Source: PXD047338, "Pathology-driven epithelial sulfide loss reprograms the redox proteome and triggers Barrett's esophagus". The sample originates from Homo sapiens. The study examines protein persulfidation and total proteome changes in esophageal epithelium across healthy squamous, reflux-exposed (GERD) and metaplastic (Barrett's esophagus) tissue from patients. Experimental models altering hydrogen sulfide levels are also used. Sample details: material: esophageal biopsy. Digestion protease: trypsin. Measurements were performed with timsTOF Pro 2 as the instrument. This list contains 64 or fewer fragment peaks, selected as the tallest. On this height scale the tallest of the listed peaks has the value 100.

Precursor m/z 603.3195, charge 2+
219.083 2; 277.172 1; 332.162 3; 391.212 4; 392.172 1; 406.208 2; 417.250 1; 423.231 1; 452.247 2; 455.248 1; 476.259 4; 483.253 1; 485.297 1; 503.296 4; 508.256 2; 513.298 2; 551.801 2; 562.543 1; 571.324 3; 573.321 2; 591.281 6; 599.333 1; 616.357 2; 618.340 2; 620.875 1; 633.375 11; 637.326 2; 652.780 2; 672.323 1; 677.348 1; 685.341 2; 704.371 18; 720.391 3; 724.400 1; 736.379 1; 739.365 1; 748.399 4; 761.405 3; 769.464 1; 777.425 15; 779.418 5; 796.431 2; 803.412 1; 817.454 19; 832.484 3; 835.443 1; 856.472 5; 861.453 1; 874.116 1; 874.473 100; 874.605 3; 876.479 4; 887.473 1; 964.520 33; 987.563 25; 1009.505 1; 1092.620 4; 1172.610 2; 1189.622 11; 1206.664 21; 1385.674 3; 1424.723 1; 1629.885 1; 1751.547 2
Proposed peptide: AM(ox)LPGSPLFTR [very strong, 99%]
Monoisotopic mass: 1204.6274 Da
Precursor error: -2.5 ppm
Matched intensity: 46%
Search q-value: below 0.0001
Protein match: RelA-associated inhibitor (PPP1R13L, Q8WUF5)
Neutral mass: 1204.624 Da
Order taken from the database: A1-M2, P7-L8, F9-R11
Marked peaks: y3 (423.231), y5 (633.375), y6 (720.391), y7 (777.425), y8 (874.473), y9 (987.563), b2 (219.083), b3 (332.162), y3-NH3 (406.208), y5-NH3 (616.357), y8-H2O (856.472), parent-CH4SO^2 (571.324), int. PGSPL (452.247)
Probably co-isolated: NKFLIDGFPR (2+, m/z 603.83): y4 (476.259), b4 (503.296), y6 (704.371), y7 (817.454), y8 (964.520), y9 (1092.620)